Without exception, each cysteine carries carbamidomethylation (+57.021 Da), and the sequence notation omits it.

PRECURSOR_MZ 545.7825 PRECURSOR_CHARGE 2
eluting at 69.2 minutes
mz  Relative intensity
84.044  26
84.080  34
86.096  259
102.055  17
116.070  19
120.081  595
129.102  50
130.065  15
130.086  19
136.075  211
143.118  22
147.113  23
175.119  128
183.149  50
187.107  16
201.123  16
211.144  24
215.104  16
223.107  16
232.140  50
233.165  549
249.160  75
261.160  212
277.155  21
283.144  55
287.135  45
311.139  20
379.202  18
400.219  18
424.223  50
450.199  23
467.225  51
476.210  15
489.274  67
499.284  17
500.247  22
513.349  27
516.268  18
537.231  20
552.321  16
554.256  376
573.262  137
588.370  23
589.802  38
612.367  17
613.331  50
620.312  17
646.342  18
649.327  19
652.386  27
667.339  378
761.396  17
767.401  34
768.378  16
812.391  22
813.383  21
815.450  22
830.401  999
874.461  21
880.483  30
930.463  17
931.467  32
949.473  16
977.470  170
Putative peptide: LFYLSYER
Confidence: 0.99
Alternative assignments: none
Modified residues: none; Theoretical neutral mass: 1089.5495 Da; Error: +0.9 ppm; Share of listed intensity explained: 80%; Bonds covered: 6 of 7; Precursor neutral mass: 1089.550 Da
Assignments: y1 175.119; y3 467.225; y4 554.256; y5 667.339; y6 830.401; y7 977.470; b2 261.160; b3 424.223; y2-NH3 287.135; y3-NH3 450.199; y4-NH3 537.231; y5-H2O 649.327; y6-H2O 812.391; y6-NH3 813.383; a2 233.165; int(LS) 201.123; int(YL-CO) 249.160; int(YL) 277.155; int(FY-CO) 283.144; int(FY) 311.139; immonium E-H2O 84.044; immonium L/I 86.096; immonium E 102.055; immonium F 120.081; immonium Y 136.075

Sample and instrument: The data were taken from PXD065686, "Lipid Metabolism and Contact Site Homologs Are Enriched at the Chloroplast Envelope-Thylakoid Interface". The biological source of the sample is Lathyrus oleraceus. Pea chloroplasts were lysed, and membranes were separated on discontinuous then continuous sucrose gradients. Fractions were TCA-precipitated, gel-loaded and digested in-gel with trypsin. Peptides were run by nano-LC-MS/MS on a CSH C18 column with an Orbitrap Eclipse and searched with Mascot. Sample details: material: chloroplast membrane fraction; extract: sucrose gradient membrane fraction, in-gel tryptic digest. Digestion protease: trypsin. Spectrometer: Orbitrap Eclipse.